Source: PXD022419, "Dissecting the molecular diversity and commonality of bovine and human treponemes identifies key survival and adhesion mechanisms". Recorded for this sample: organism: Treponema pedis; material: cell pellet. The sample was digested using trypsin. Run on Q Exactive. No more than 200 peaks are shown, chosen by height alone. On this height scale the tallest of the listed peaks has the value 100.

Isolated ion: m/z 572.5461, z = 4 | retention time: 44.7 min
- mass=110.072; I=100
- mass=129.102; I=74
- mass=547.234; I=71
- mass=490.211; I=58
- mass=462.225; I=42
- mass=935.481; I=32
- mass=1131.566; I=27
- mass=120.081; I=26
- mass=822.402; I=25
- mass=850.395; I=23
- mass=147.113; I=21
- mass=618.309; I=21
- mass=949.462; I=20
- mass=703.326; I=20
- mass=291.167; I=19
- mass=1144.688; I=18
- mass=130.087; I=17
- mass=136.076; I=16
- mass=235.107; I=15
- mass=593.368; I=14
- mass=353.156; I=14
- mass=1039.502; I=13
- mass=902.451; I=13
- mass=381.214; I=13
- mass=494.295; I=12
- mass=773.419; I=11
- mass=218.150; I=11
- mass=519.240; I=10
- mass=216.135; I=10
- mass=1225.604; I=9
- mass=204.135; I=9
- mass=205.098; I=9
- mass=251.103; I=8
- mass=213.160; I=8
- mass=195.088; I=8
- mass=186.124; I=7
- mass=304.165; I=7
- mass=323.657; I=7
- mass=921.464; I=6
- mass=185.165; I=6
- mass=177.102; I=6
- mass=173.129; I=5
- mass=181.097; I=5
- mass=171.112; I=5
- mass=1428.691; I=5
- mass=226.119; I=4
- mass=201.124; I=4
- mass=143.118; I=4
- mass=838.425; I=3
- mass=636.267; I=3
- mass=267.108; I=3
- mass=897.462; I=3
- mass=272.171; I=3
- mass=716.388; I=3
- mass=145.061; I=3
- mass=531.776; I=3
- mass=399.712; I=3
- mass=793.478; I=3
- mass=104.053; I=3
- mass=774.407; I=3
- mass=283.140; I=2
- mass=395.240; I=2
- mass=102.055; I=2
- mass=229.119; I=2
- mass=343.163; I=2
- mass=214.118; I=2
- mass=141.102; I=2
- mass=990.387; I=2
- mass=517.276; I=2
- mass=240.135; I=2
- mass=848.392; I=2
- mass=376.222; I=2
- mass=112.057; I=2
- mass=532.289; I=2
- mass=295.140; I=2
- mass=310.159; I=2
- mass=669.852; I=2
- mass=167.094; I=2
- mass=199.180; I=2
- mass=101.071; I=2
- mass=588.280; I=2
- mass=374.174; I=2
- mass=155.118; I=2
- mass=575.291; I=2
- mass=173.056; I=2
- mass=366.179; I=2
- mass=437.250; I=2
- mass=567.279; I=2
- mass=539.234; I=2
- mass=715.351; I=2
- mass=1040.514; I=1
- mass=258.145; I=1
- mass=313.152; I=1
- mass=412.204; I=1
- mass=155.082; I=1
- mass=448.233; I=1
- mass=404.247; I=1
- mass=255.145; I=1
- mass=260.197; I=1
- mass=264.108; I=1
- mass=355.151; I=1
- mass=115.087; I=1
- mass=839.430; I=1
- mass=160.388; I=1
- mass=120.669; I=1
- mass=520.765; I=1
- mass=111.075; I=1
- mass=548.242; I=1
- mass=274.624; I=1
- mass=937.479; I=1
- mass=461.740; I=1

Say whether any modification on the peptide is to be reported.
No modifications to list.

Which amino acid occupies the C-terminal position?
Lysine, written K.

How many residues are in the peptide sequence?
The peptide has 23 residues.

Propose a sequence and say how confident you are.
- HGTGHGVGFVLSVHEGPQSISGK (confidence 99%)

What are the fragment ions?
101.071: Imm-Q
102.055: Imm-E
110.072: Imm-H
111.075: Imm-H isotope
120.081: Imm-F
129.102: y1-H2O
130.087: y1-NH3
145.061: int(SG)
147.113: y1
155.082: int(GP)
167.094: a2
173.129: int(LS-CO)
177.102: int(GF-CO)
185.165: int(VL-CO)
186.124: y2-H2O
195.088: b2
201.124: int(LS)
204.135: y2
205.098: int(GF)
213.160: int(VL)
214.118: int(GVG)
226.119: int(PQ)
240.135: int(ISG-H2O)
258.145: int(ISG)
267.108: int(HE)
283.140: int(GPQ)
291.167: y3
295.140: int(PQS-H2O)
304.165: int(VGF)
313.152: int(PQS)
323.657: b7(2+)
343.163: b8-H2O(2+)
353.156: b4
404.247: y4
437.250: int(LSVH)
490.211: b5
519.240: a6
531.776: b11(2+)
547.234: b6
575.291: b12(2+)
669.852: y13(2+)
703.326: b8
716.388: y7
773.419: y8
822.402: a9
850.395: b9
902.451: y9
921.464: a10
949.462: b10
1039.502: y10
1040.514: y10 isotope
1131.566: b12-H2O
1225.604: y12

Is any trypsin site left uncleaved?
None were missed.